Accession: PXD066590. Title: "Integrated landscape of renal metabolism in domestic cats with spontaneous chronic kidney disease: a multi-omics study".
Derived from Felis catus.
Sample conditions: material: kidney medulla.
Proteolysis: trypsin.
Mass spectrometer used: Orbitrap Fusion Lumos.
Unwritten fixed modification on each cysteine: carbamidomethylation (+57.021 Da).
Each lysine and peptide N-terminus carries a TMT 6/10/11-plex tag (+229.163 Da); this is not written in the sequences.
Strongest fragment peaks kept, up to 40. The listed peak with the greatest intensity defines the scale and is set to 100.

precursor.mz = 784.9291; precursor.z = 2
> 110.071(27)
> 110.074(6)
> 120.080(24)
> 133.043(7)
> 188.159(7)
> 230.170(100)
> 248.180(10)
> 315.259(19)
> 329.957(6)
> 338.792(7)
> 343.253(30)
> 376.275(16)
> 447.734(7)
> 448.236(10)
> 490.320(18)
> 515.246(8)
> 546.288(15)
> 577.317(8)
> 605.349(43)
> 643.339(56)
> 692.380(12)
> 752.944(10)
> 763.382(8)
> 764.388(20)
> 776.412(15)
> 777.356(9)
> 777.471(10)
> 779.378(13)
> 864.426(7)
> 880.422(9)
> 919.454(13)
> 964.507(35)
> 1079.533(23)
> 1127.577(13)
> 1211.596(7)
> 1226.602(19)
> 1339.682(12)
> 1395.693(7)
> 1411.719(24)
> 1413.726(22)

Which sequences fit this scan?
LFDSICNNK
Confidence: 99%

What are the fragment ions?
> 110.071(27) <?>
> 110.074(6) <?>
> 120.080(24) <imm. F>
> 133.043(7) <imm. C(cam)>
> 188.159(7) <?>
> 230.170(100) <whole tag>
> 248.180(10) <?>
> 315.259(19) <a1>
> 329.957(6) <?>
> 338.792(7) <?>
> 343.253(30) <b1>
> 376.275(16) <y1>
> 447.734(7) <?>
> 448.236(10) <?>
> 490.320(18) <b2>
> 515.246(8) <?>
> 546.288(15) <?>
> 577.317(8) <?>
> 605.349(43) <b3>
> 643.339(56) <?>
> 692.380(12) <b4>
> 752.944(10) <?>
> 763.382(8) <?>
> 764.388(20) <y4>
> 776.412(15) <parent-NH3^2>
> 777.356(9) <?>
> 777.471(10) <?>
> 779.378(13) <?>
> 864.426(7) <?>
> 880.422(9) <?>
> 919.454(13) <?>
> 964.507(35) <y6>
> 1079.533(23) <b7>
> 1127.577(13) <?>
> 1211.596(7) <?>
> 1226.602(19) <y8>
> 1339.682(12) <?>
> 1395.693(7) <?>
> 1411.719(24) <?>
> 1413.726(22) <?>

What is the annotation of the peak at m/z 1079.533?
m/z 1079.533 = b7; the first 7 residues (LFDSICN), charge 1+.

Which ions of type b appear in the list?
b1, b2, b3, b4 and b7.

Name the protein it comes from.
Guanine nucleotide-binding protein G(i) subunit alpha-2 (GNAI2, A0ABI8ARD0), residues 331 to 339 (other genes whose proteins hold it: 3).